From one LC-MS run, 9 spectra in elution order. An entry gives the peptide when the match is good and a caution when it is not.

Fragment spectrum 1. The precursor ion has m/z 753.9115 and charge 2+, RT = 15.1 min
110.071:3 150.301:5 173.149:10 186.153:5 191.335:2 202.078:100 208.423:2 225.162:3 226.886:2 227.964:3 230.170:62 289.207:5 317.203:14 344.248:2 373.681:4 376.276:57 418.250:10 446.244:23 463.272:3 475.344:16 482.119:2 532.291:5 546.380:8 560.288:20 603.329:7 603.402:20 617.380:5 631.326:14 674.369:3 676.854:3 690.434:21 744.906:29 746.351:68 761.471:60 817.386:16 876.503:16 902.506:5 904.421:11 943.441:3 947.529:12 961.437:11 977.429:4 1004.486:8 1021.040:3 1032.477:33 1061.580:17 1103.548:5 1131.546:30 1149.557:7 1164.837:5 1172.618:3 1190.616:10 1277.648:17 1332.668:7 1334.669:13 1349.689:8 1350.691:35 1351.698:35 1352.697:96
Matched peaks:
y1 +K(tmt): 376.276
y2 +V: 475.344
y3 +A: 546.380
y4 +G: 603.402
y5 +S: 690.434
y6 +A: 761.471
y7 +D: 876.503
y8 +A: 947.529
y9 +N: 1061.580
y10 +E: 1190.616
b1 +(tmt)-S: 317.203
b2 +E: 446.244
b3 +N: 560.288
b4 +A: 631.326
b5 +D: 746.351
b6 +A: 817.386
b7 +S: 904.421
b8 +G: 961.437
b9 +A: 1032.477
b10 +V: 1131.546
y10-H2O: 1172.618
a1: 289.207
a2: 418.250
a3: 532.291
a4: 603.329
a9: 1004.486
a10: 1103.548
prec-H2O²⁺: 744.906
cleaved tag: 230.170
Peptide: (tmt)-SENADASGAVK(tmt) (very strong, 99%)

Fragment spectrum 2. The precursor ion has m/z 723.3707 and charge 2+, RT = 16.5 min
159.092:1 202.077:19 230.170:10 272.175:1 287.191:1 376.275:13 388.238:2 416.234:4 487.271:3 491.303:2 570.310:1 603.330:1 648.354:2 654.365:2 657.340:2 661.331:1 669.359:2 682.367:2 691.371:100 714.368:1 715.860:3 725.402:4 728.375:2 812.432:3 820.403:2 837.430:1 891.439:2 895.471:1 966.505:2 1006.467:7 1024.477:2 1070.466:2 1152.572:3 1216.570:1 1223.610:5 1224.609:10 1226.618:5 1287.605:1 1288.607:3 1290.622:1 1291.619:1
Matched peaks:
y1 +K(tmt): 376.275
y2 +D: 491.303
y3 +Y: 654.365
y4 +A: 725.402
y5 +S: 812.432
b1 +(tmt)-G: 287.191
b2 +E: 416.234
b3 +A: 487.271
b8: 1070.466
y6-CH4SO: 895.471
y7-CH4SO: 966.505
b4-CH4SO: 570.310
b5-CH4SO: 657.340
b6-CH4SO: 728.375
b7-CH4SO: 891.439
b8-CH4SO: 1006.467
a2: 388.238
prec-CH4SO²⁺: 691.371
prec-H2O²⁺: 714.368
cleaved tag: 230.170
Peptide: (tmt)-GEAM(ox)SAYDK(tmt) (very strong, 99%)

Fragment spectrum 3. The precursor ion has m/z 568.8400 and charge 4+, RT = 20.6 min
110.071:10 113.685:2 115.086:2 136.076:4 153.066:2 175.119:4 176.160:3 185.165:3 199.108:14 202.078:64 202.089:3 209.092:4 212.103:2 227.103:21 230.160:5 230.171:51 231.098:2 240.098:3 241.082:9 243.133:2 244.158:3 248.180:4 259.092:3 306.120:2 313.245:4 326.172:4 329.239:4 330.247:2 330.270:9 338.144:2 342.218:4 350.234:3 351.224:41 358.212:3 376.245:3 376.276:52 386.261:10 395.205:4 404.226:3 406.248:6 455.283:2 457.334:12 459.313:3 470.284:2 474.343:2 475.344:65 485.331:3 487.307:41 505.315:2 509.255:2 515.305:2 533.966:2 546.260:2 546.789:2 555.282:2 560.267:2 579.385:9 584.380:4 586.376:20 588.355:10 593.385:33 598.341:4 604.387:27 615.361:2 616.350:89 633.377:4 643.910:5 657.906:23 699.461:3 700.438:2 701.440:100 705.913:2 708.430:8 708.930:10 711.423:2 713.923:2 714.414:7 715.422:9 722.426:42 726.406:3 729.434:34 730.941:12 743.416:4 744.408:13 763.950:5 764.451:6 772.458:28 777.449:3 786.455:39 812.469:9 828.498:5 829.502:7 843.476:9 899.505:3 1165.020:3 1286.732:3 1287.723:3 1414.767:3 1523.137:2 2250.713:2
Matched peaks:
y1 +K(tmt): 376.276
y2 +V: 475.344
y3 +E: 604.387
y4 +P: 701.440
y4²⁺: 351.224
y5 +Q: 829.502
y9²⁺: 772.458
y9³⁺: 515.305
b2 +K(tmt)E: 487.307
b2²⁺: 244.158
b3 +E: 616.350
b4 +I: 729.434
b5 +V: 828.498
b6²⁺ +K(tmt): 593.385
b7²⁺ +E: 657.906
b8²⁺ +E: 722.426
b9²⁺ +Q: 786.455
b11²⁺ +PE: 899.505
y2-H2O: 457.334
y3-H2O: 586.376
y4-H2O²⁺: 342.218
y5-NH3: 812.469
y8-NH3²⁺: 714.414
y9-NH3²⁺: 763.950
b2-NH3: 470.284
b3-H2O: 598.341
b4-H2O: 711.423
b6-H2O²⁺: 584.380
b9-H2O²⁺: 777.449
a1: 330.270
a2: 459.313
a3: 588.355
int PE-CO: 199.108
int PE-H2O: 209.092
int PE: 227.103
int EE-CO: 231.098
int EE-H2O: 241.082
int EI: 243.133
int EE: 259.092
int PEV: 326.172
int EIVK(tmt): 699.461
int VK(tmt)EE: 715.422
int K(tmt)EEQ: 744.408
cleaved tag: 230.171
y9-NH3²⁺ 13C: 764.451
Peptide: K(tmt)EEIVK(tmt)EEQPEVK(tmt) (strong, 90%); alternatively (tmt)-KEEIVK(tmt)EEQPEVK(tmt) (very weak, 10%)
These differ only in where the modification sits.

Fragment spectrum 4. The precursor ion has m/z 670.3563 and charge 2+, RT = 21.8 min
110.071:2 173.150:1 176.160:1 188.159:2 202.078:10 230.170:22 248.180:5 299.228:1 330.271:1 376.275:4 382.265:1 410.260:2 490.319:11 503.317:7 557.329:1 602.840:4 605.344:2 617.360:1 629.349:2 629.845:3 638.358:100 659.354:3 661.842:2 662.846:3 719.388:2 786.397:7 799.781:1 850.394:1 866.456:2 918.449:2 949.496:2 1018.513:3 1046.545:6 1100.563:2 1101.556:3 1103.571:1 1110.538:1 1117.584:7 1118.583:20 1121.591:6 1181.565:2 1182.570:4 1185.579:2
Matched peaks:
y1 +K(tmt): 376.275
y2 +N: 490.319
y3 +D: 605.344
y4 +N: 719.388
y5 +F: 866.456
b5: 850.394
y6-CH4SO: 949.496
b2-CH4SO: 410.260
b3-CH4SO: 557.329
b5-CH4SO: 786.397
a1: 299.228
prec-CH4SO²⁺: 638.358
prec-NH3²⁺: 661.842
cleaved tag: 230.170
Peptide: (tmt)-PM(ox)FNDNK(tmt) (strong, 85%); alternatively another sequence or form (very weak, 15%)

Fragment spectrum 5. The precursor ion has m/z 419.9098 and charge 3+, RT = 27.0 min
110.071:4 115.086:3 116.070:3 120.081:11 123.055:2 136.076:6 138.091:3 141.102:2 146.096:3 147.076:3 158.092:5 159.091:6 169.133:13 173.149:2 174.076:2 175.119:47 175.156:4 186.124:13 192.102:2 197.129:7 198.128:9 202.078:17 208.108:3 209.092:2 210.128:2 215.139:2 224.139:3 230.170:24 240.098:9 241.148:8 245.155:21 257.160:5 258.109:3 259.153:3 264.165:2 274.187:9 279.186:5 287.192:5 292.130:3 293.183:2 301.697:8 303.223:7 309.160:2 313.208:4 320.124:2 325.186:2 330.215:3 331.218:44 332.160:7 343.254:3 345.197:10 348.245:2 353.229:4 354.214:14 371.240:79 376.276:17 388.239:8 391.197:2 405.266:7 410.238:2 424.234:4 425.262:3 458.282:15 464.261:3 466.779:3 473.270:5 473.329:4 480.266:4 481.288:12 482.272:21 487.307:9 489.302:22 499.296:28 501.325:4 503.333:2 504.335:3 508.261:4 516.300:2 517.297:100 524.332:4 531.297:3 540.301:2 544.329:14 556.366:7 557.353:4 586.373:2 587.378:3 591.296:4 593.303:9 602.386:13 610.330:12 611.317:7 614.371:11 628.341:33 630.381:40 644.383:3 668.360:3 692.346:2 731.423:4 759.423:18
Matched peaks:
y1 +R: 175.119
y2 +V: 274.187
y3 +P: 371.240
y3²⁺: 186.124
y4 +Q: 499.296
y5 +E: 628.341
b1 +(tmt)-T: 331.218
b2 +W: 517.297
b3 +I: 630.381
b4 +E: 759.423
y1-NH3: 158.092
y2-NH3: 257.160
y3-H2O: 353.229
y3-NH3: 354.214
y4-H2O: 481.288
y4-NH3: 482.272
y5-H2O: 610.330
y5-NH3: 611.317
a1: 303.223
a2: 489.302
a3: 602.386
int PV-CO: 169.133
int PV: 197.129
int EQ-H2O: 240.098
int EQ: 258.109
int QPV: 325.186
W immonium: 159.091
cleaved tag: 230.170
Peptide: (tmt)-TWIEQPVR (very strong, 99%)

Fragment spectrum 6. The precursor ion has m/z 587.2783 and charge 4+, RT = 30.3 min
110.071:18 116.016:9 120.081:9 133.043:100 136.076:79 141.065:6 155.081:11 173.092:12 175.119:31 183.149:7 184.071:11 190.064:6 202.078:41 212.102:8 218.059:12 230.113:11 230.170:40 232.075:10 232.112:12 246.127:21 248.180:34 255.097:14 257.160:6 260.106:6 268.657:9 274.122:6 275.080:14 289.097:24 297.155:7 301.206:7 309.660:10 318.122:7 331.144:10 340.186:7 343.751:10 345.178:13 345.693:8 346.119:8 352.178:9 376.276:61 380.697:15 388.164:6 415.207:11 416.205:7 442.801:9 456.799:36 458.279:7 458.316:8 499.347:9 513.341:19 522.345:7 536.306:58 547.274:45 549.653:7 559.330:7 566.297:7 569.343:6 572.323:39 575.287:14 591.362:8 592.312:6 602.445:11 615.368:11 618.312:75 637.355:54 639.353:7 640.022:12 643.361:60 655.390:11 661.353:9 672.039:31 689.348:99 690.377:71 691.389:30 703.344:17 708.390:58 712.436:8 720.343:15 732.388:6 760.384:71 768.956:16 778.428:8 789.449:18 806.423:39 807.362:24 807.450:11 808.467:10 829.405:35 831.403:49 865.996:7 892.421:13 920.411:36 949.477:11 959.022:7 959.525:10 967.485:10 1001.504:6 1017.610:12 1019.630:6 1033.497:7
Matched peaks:
y1 +K(tmt): 376.276
y2 +C(cam): 536.306
y2²⁺: 268.657
y3 +T: 637.355
y4 +A: 708.390
y6 +C(cam)V: 967.485
b1 +(tmt)-A: 301.206
b3 +MD: 547.274
b4 +A: 618.312
b5 +A: 689.348
b6 +A: 760.384
b7 +C(cam): 920.411
b8 +I: 1033.497
y4-H2O: 690.377
y4-H2O²⁺: 345.693
y5-H2O: 789.449
y6-H2O: 949.477
a5: 661.353
a6: 732.388
a7: 892.421
int GC(cam)G: 275.080
int C(cam)GA: 289.097
int C(cam)IG: 331.144
int GC(cam)GA: 346.119
int IGC(cam)G: 388.164
C(cam) immonium: 133.043
cleaved tag: 230.170
Peptide: (tmt)-AMDAAAC(cam)IGC(cam)GAC(cam)VATC(cam)K(tmt) selected as M+1 (very strong, 99%)

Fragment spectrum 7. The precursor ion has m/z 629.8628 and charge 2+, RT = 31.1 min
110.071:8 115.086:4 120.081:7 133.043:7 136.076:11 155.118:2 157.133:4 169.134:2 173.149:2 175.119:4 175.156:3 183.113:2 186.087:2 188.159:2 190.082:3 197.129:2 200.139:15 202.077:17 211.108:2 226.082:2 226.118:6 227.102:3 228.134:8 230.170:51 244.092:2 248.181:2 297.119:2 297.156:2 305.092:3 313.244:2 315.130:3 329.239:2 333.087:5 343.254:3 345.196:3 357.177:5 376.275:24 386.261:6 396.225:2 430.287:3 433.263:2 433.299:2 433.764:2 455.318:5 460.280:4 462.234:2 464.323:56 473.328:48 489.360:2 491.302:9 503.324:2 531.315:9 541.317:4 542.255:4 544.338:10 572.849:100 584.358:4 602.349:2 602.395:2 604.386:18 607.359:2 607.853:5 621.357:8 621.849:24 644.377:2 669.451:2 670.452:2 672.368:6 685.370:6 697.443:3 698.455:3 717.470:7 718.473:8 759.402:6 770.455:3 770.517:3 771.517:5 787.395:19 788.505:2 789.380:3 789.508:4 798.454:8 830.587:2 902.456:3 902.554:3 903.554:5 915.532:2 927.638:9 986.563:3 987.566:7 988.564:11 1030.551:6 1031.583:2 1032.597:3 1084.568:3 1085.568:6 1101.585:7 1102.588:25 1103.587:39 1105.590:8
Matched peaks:
y1 +K(tmt): 376.275
y2 +D: 491.302
y3 +L: 604.386
y4 +I: 717.470
y5 +A: 788.505
y6 +N: 902.554
y7 +E: 1031.583
b2 +NL: 228.134
b3 +E: 357.177
b5 +NA: 542.255
b2-NH3: 211.108
a2: 200.139
int ENA-H2O: 297.119
int ENA: 315.130
cleaved tag: 230.170
Peptide: NLENAILDK(tmt) (strong, 95%)

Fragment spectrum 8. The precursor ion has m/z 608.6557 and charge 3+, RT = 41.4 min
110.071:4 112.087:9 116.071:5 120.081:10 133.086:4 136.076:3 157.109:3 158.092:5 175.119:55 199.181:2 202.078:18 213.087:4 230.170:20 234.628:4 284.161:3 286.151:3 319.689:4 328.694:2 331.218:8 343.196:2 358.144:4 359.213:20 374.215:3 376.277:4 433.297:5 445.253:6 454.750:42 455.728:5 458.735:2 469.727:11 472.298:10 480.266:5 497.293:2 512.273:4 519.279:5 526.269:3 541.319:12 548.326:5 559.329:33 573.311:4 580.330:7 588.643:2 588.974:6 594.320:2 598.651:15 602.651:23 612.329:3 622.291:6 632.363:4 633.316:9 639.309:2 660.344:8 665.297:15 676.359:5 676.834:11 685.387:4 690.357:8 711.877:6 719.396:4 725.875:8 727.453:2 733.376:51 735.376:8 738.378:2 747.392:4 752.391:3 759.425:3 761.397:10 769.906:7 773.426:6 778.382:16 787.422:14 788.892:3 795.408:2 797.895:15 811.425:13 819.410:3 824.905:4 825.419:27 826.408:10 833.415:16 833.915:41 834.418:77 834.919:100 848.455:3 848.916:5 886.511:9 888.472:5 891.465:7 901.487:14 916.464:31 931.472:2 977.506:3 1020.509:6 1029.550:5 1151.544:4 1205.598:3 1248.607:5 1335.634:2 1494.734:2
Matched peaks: no ion series assigned
Peptide: no reliable match

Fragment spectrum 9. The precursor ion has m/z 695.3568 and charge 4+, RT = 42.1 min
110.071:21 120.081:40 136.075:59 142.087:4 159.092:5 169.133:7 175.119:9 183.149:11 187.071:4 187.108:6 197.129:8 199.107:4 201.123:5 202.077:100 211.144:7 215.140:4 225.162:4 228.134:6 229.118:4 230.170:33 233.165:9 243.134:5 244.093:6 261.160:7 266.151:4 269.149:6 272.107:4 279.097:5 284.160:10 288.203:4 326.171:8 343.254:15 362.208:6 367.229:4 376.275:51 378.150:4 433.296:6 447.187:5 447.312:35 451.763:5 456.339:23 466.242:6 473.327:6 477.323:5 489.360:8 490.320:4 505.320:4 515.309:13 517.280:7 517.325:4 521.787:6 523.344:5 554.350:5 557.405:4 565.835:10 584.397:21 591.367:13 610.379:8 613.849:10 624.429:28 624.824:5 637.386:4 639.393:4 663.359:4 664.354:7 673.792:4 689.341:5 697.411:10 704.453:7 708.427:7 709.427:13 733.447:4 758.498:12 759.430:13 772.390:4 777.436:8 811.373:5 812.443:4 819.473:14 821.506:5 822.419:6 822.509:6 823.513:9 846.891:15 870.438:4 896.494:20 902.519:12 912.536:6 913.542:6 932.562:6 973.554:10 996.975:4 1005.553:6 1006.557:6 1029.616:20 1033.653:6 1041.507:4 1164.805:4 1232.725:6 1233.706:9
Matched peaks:
y1 +K(tmt): 376.275
y2 +A: 447.312
y3 +Y: 610.379
y4 +S: 697.411
y5 +D: 812.443
y9²⁺: 624.824
y10²⁺ +E: 689.341
y12²⁺ +ED: 811.373
y13²⁺ +A: 846.891
b1 +(tmt)-I: 343.254
b2 +L: 456.339
b4 +PA: 624.429
b6 +YD: 902.519
b7 +A: 973.554
int PAYD: 447.187
Y immonium: 136.075
cleaved tag: 230.170
Peptide: (tmt)-ILPAYDALAEDEVSVEDSYAK(tmt) with a sodium ion in place of a proton (+21.982 Da) (unlocalised) (strong, 90%)

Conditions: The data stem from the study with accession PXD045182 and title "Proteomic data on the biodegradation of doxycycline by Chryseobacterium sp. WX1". The sample derives from Chryseobacterium sp. P567. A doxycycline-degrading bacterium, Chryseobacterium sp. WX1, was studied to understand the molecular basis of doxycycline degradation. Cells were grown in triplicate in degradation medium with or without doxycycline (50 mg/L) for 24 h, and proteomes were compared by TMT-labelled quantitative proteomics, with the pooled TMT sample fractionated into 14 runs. Sample details: strain: WX1; material: cells; time: 24 h; medium: doxycycline degradation medium. Proteins were digested with trypsin. Instrument: Orbitrap Exploris 480, HCD.